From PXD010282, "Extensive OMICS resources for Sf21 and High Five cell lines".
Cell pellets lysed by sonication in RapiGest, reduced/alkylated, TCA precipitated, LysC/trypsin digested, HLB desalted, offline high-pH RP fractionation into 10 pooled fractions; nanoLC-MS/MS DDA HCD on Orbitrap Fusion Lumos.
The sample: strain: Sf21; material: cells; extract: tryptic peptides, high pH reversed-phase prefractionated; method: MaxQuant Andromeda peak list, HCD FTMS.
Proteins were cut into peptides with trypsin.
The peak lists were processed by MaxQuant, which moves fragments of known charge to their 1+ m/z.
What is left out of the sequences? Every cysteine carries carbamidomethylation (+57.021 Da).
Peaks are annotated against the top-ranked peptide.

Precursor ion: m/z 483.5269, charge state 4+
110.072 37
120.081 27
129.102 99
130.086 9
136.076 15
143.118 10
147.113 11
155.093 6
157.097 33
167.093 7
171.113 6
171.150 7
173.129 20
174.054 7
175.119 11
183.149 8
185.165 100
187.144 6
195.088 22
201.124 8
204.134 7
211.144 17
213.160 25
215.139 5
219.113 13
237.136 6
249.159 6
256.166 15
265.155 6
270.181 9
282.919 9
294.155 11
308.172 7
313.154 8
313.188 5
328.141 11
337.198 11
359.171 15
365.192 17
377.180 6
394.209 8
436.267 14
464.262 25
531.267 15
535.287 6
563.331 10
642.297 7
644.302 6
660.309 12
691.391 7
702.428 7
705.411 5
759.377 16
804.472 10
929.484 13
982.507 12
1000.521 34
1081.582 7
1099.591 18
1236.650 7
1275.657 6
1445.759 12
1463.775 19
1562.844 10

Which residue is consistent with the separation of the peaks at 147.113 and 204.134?
Taking the difference yields 57.021, in agreement with glycine (G), residue mass 57.021.

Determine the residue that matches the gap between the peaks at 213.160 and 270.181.
The step is 57.021; glycine (G) has residue mass 57.021 and matches it.

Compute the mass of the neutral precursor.
1930.078 Da, which is the difference m/z − 1.00728 multiplied by 4.

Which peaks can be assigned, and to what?
147.113 → y1 +K
204.134 → y2 +G
394.209 → y3 +W(kyn)
531.267 → y4 +H
660.309 → y5 +E
759.377 → y6 +V
929.484 → y8 +GI
1000.521 → y9 +A
1099.591 → y10 +V
1236.650 → y11 +H
1463.775 → y14 +GIG
1562.844 → y15 +V
213.160 → b2 +IV
270.181 → b3 +G
129.102 → y1-18
130.086 → y1-17
377.180 → y3-17
642.297 → y5-18
982.507 → y9-18
1081.582 → y10-18
1275.657 → y12-18
1445.759 → y14-18
185.165 → a2
143.118 → int GI-28
157.097 → int VG
167.093 → int GH-28
171.113 → int GI
195.088 → int GH
237.136 → int HV
256.166 → int VGV
294.155 → int GHV
308.172 → int IGH
313.188 → int GVVG
328.141 → int HW(kyn)
365.192 → int GIGH
110.072 → imm(H)

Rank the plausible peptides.
IVGVVGIGHVAGIVEHW(kyn)GK - 0.90

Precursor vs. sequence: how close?
Referenced to the computed m/z of 483.5270, the error is -0.2 ppm.

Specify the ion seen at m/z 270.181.
m/z 270.181 represents b3, namely the first 3 residues (IVG), charge 1+.

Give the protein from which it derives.
TraB domain-containing protein isoform X1 (LOC118262140, A0A9R0EE95, Spodoptera frugiperda), residues 333 to 351 (shared; other genes: 2).

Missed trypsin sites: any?
No.